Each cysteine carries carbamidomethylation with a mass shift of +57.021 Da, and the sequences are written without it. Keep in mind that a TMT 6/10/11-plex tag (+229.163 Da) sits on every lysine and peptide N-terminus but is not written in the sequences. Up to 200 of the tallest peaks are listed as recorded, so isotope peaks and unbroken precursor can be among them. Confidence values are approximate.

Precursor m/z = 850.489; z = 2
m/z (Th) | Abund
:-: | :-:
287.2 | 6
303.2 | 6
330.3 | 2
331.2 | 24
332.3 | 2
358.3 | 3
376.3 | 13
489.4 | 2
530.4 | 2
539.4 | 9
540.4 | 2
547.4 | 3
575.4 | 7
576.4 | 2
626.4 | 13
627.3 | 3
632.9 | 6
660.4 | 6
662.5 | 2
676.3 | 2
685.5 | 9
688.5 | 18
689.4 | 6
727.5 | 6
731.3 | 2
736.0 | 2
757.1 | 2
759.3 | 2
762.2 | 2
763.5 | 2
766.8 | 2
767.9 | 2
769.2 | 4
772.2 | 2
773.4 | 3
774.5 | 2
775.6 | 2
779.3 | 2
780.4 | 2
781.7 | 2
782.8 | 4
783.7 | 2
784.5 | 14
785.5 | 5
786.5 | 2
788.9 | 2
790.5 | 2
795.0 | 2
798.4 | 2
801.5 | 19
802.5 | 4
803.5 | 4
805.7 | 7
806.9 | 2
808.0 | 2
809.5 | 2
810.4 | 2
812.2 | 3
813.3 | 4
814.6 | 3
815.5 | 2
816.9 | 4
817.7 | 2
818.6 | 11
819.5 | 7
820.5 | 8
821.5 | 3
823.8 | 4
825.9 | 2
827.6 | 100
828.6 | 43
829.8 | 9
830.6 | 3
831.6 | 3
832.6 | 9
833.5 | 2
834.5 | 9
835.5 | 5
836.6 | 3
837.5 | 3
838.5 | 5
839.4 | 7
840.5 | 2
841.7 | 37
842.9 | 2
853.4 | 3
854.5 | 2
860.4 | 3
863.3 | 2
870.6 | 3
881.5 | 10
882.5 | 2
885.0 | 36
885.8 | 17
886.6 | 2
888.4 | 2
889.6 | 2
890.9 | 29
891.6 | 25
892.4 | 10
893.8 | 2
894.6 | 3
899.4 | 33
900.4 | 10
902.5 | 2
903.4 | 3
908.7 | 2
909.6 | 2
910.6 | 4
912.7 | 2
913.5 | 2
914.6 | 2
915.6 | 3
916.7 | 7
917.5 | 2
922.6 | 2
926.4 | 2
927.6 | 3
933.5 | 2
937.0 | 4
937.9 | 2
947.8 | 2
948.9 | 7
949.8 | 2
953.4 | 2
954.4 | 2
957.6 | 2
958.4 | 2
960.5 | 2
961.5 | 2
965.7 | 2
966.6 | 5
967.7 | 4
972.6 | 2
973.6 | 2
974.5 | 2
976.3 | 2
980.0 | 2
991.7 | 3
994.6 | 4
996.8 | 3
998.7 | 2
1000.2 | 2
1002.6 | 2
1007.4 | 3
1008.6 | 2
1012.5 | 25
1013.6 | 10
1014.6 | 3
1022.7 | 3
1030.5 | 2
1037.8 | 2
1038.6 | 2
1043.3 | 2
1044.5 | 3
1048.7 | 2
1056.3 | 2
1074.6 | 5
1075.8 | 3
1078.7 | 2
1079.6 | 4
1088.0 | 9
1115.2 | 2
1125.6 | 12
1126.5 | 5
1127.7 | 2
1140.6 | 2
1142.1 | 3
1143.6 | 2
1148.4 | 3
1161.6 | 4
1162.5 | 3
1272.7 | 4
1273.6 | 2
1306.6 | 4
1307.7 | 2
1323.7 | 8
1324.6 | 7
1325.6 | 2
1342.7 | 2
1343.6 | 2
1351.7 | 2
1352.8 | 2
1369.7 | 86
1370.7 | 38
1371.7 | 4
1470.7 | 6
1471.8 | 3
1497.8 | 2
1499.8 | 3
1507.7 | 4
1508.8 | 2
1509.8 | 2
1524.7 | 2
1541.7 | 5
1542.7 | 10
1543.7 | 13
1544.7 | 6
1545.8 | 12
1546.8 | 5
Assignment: TPFLLS[+27.9949]GTSYK 90%
Modifications: formylation on S6; Molecular formula: C74[13C]8H128N14[15N]2O22; Calculated mass: 1698.9598 Da; Explained intensity: 38%; From protein: Trifunctional enzyme subunit beta, mitochondrial (HADHB, P55084); Protein positions: 62-72; Protein's organism: Homo sapiens; Precursor neutral mass: 1698.963 Da; Order not fixed by the main ion series: none
Peak annotations: a1 (303.2), b1 (331.2), y1-H2O (358.3), y1 (376.3), y2 (539.4), y2 iso1 (540.4), a3 (547.4), b3 (575.4), b3 iso1 (576.4), y3 (626.4), y3 iso1 (627.3), a4 (660.4), y10++ (685.5), b4 (688.5), b4 iso1 (689.4), y4 (727.5), y5 (784.5), y5 iso1 (785.5), b5 (801.5), b5 iso1 (802.5), precursor-H2O++ (841.7), y6-H2O (881.5), y6 (899.4), y6 iso1 (900.4), b7 (973.6), y7-H2O (994.6), y7 (1012.5), y7 iso1 (1013.6), b8 (1074.6), b8 iso1 (1075.8), y8 (1125.6), y8 iso1 (1126.5), b9 (1161.6), b9 iso1 (1162.5), y9 (1272.7), y9 iso1 (1273.6), y10 (1369.7), y10 iso1 (1370.7)

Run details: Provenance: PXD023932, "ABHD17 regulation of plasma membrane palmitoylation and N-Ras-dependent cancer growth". The analysed material came from Homo sapiens. The sample: strain: OCI-AML3; material: cells. The sample was digested using trypsin. Fragment ions were generated by CID. Fragment tolerance: 0.5 m/z.